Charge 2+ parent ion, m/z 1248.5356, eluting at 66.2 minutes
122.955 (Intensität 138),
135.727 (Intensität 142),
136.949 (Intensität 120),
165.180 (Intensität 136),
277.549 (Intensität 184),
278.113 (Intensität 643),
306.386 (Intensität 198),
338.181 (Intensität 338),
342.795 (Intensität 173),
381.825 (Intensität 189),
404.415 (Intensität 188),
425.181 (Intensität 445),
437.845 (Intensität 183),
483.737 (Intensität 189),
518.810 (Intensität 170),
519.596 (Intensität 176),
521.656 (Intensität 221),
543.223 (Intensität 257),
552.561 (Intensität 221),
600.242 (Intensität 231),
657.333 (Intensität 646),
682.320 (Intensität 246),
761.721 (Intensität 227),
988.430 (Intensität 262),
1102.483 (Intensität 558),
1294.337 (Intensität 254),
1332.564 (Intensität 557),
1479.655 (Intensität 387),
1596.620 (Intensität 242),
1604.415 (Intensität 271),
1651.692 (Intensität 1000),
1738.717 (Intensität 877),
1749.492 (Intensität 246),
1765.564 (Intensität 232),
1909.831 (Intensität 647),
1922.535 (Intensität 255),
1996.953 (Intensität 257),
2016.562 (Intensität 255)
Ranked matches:
* YNFYGLSGDFTENSEDYGVYR - 0.99
PTMs: none
Calculated mass: 2495.0553 Da
Intensity explained: 48%
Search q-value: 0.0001
Assigned peaks:
122.955 (Intensität 138) <none>,
135.727 (Intensität 142) <none>,
136.949 (Intensität 120) <none>,
165.180 (Intensität 136) <none>,
277.549 (Intensität 184) <none>,
278.113 (Intensität 643) <b2>,
306.386 (Intensität 198) <none>,
338.181 (Intensität 338) <y2>,
342.795 (Intensität 173) <none>,
381.825 (Intensität 189) <none>,
404.415 (Intensität 188) <none>,
425.181 (Intensität 445) <b3>,
437.845 (Intensität 183) <none>,
483.737 (Intensität 189) <none>,
518.810 (Intensität 170) <none>,
519.596 (Intensität 176) <none>,
521.656 (Intensität 221) <none>,
543.223 (Intensität 257) <none>,
552.561 (Intensität 221) <none>,
600.242 (Intensität 231) <none>,
657.333 (Intensität 646) <y5>,
682.320 (Intensität 246) <none>,
761.721 (Intensität 227) <none>,
988.430 (Intensität 262) <y8>,
1102.483 (Intensität 558) <y9>,
1294.337 (Intensität 254) <none>,
1332.564 (Intensität 557) <y11>,
1479.655 (Intensität 387) <y12>,
1596.620 (Intensität 242) <none>,
1604.415 (Intensität 271) <none>,
1651.692 (Intensität 1000) <y14>,
1738.717 (Intensität 877) <y15>,
1749.492 (Intensität 246) <none>,
1765.564 (Intensität 232) <none>,
1909.831 (Intensität 647) <none>,
1922.535 (Intensität 255) <none>,
1996.953 (Intensität 257) <none>,
2016.562 (Intensität 255) <none>

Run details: The analysed material came from Staphylococcus aureus. The sample: extract: insoluble protein fraction, trypsin digest. Protein cleavage by trypsin. Spectrometer: Q Exactive.